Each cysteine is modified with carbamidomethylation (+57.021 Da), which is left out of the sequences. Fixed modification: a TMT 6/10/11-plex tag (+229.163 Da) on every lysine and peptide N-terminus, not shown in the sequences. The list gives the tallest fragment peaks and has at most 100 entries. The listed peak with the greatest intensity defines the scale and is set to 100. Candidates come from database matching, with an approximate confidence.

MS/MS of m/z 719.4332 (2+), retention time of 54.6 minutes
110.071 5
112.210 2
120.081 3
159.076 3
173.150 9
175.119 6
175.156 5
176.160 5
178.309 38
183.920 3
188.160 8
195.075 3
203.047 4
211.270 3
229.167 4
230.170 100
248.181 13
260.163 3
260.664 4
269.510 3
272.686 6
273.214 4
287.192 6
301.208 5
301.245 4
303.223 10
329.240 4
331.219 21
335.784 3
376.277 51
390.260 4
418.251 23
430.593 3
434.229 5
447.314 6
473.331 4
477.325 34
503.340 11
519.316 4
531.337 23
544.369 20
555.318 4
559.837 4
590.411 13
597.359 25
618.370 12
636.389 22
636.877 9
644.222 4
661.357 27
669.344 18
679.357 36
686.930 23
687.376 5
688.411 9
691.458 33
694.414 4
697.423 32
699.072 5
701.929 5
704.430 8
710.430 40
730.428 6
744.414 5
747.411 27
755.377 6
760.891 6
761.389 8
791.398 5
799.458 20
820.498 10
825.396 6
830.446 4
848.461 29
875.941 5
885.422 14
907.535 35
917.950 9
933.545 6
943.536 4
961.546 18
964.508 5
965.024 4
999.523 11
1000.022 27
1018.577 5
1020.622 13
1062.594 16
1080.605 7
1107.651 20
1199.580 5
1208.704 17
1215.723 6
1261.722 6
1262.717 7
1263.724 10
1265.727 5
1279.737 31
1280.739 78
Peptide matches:
1. TSLSETLTK - firm, 99%
Elemental formula: C57[13C]8H114N12[15N]2O21
Monoisotopic mass: 1436.8492 Da
Precursor error: +1.8 ppm
Explained intensity: 43%
Cleavages seen: 8 of 8
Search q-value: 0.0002
Measured neutral mass: 1436.852 Da
Interpreted peaks: intact tag at 230.170; y1 at 376.277; precursor-18^2 at 710.430; y6 at 907.535; y2 at 477.325; y4 at 691.458; b6 at 848.461; b5 at 747.411; b2 at 418.251; b3 at 531.337; b1 at 331.219; y8 at 1107.651; b7 at 961.546; b8 at 1062.594; y7 at 1020.622; y3 at 590.411; b4 at 618.370; a3 at 503.340; y5 at 820.498; a1 at 303.223; a7 at 933.545; b6-18 at 830.446; b7-18 at 943.536; a2 at 390.260

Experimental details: The sample was prepared from Arabidopsis thaliana. The proteins underwent trypsin digestion. Tandem mass spectra were obtained on Orbitrap Fusion Lumos by means of HCD fragmentation.